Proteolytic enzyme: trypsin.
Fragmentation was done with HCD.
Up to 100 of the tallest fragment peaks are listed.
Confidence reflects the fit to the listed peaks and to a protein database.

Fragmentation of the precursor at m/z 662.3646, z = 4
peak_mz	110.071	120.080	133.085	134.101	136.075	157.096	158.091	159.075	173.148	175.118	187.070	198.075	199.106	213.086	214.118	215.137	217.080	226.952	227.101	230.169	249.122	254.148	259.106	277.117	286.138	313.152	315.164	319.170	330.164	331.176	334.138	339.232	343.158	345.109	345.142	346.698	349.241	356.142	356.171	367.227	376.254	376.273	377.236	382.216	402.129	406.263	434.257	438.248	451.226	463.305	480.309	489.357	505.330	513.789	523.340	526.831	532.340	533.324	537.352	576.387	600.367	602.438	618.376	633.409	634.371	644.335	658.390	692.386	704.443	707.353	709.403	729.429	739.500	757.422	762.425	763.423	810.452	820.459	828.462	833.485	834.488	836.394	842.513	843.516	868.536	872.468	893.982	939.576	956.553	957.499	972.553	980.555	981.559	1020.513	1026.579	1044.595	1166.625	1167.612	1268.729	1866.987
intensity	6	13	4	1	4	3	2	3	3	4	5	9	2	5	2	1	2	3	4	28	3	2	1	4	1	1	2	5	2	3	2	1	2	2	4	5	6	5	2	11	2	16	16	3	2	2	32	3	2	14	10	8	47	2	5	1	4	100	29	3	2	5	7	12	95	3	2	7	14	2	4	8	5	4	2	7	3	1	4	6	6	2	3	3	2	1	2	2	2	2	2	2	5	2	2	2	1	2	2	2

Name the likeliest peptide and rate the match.
1. [+229.1629]-HIPDAPEEFISELAEHLIK[+229.1629] [99%]

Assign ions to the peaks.
y1+: 376.273
y2+: 489.357
y3+: 602.438
y4+: 739.500
y5+: 868.536
y6+: 939.576
y7++: 526.831
y9+: 1268.729
y13++: 893.982
b1+: 367.227
b2+: 480.309
b4+: 692.386
b4++: 346.698
b5+: 763.423
b5++: 382.216
y12-H2O++: 820.459
y14-NH3+: 1866.987
a1+: 339.232
H immonium: 110.071
F immonium: 120.080
cleaved tag: 230.169

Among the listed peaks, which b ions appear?
b1, b2, b4 and b5.